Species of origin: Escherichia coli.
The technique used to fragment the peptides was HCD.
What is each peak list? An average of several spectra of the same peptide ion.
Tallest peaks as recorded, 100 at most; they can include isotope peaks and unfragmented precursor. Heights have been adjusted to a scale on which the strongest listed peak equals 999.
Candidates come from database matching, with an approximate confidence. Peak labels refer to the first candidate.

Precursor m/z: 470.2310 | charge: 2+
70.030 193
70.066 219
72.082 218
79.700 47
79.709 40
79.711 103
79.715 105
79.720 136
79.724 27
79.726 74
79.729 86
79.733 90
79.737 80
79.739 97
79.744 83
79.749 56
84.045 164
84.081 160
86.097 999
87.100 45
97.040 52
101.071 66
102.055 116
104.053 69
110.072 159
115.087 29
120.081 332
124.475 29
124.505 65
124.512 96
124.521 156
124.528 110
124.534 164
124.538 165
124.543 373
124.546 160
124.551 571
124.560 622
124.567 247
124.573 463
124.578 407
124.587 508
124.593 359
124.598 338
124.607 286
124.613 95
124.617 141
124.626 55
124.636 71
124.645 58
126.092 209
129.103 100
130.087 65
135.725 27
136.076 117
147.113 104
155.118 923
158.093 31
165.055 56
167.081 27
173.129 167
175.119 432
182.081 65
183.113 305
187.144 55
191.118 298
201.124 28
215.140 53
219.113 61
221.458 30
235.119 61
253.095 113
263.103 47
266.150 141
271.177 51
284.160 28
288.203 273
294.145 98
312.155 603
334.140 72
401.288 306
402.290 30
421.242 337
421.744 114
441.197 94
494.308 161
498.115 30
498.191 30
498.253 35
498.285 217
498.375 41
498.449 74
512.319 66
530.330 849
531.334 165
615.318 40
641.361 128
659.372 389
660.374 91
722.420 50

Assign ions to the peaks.
175.119 y1 +R, 288.203 y2 +I, 401.288 y3 +I, 530.330 y4 +E, 659.372 y5 +E, 158.093 y1-NH3, 271.177 y2-NH3, 512.319 y4-H2O, 641.361 y5-H2O, 183.113 b2-H3PO4, 312.155 b3-H3PO4, 441.197 b4-H3PO4, 253.095 a2, 421.242 precursor-H3PO4^2, 84.045 immonium E-H2O, 86.097 immonium L/I, 102.055 immonium E, 87.100 immonium L/I+i, 402.290 y3+i, 421.744 precursor-H3PO4^2+i, 531.334 y4+i, 660.374 y5+i

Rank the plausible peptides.
S[Phospho]LEEIIR (99%)